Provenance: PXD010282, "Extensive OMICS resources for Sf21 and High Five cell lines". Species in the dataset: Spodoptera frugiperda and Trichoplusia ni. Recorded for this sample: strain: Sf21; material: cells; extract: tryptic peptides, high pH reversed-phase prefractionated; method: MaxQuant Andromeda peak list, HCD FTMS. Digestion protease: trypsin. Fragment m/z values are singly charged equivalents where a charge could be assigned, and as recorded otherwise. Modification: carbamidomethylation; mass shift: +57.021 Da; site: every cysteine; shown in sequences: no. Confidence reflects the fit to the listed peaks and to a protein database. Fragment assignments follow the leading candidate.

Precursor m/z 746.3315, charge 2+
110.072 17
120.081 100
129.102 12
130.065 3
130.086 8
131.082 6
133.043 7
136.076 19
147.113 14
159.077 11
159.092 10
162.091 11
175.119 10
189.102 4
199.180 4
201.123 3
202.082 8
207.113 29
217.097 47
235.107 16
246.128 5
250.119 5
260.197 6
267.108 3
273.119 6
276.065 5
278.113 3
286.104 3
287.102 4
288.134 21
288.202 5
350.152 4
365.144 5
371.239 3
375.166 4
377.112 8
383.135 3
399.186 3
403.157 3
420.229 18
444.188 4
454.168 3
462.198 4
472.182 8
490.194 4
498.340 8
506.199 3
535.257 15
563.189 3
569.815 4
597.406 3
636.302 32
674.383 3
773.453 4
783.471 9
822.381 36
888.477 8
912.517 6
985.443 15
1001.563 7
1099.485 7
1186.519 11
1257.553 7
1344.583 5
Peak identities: 120.081 imm F, 217.097 b2-H2O, 822.381 y6, 636.302 y5, 207.113 a2, 288.134 b3-H2O, 136.076 imm Y, 420.229 y3, 235.107 b2, 985.443 y7, 535.257 y4, 147.113 y1, 129.102 y1-H2O, 159.077 internal SA, 1186.519 y9, 159.092 imm W, 202.082 internal SN, 377.112 internal TDC, 130.086 y1-NH3, 1099.485 y8, 1257.553 y10, 133.043 imm C(cam), 260.197 y2, 273.119 internal ASN, 131.082 internal SA-CO, 1344.583 y11, 276.065 internal DC, 365.144 internal SNY, 250.119 internal NY-CO, 350.152 internal YW, 375.166 b4-H2O, 490.194 b5-NH3, 563.189 internal WTDC, 278.113 internal NY
Assignment: FSASNYWTDCIK
Confidence in the match: confident
Molecular formula: C67H94N16O21S | Intensity explained: 76% | Cleavages seen: 11 of 11 | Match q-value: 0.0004 | Observed mass: 1490.648 Da